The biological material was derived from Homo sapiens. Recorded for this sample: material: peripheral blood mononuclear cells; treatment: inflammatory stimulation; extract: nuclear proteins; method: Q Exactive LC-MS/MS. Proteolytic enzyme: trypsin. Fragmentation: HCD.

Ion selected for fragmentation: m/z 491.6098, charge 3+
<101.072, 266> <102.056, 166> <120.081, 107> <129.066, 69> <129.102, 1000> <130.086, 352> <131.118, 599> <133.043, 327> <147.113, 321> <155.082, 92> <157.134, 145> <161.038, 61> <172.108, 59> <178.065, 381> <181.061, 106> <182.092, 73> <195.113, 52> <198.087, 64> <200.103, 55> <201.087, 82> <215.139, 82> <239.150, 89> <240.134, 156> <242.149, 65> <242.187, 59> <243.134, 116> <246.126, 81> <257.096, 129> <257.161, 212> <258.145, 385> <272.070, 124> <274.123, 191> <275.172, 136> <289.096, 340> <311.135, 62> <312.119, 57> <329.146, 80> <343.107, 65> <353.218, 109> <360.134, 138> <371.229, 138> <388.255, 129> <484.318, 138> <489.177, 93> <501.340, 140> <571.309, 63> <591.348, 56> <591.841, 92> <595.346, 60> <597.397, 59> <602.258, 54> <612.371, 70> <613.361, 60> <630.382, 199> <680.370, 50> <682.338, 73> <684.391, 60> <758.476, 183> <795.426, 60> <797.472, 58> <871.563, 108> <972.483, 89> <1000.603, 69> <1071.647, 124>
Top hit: LC(cam)QAELKELLQK
Probability: 99%
Molecular formula: C64H113N17O20S; Theoretical neutral mass: 1471.8069 Da; Intensity explained: 59%; Bonds covered: 11 of 11; Protein: Protein S100-A3 (S100A3, P33764); Measured neutral mass: 1471.808 Da; Stretches of unproven order: none
Ions assigned:
y1+	147.113
y2+	275.172
y3+	388.255
y4+	501.340
y5+	630.382
y6+	758.476
y7+	871.563
y8+	1000.603
y9+	1071.647
y11++	680.370
b2+	274.123
b5+	602.258
b8+	972.483
y1-H2O+	129.102
y1-NH3+	130.086
y2-H2O+	257.161
y2-NH3+	258.145
y3-NH3+	371.229
y4-NH3+	484.318
y5-H2O+	612.371
y5-NH3+	613.361
y10-H2O++	591.348
y10-NH3++	591.841
a2+	246.126
int(QAE-H2O)	311.135
int(QAE)	329.146
int(C(cam)QA)	360.134
int(C(cam)QAE)	489.177
imm(Q)	101.072
imm(E)	102.056
imm(C(cam))	133.043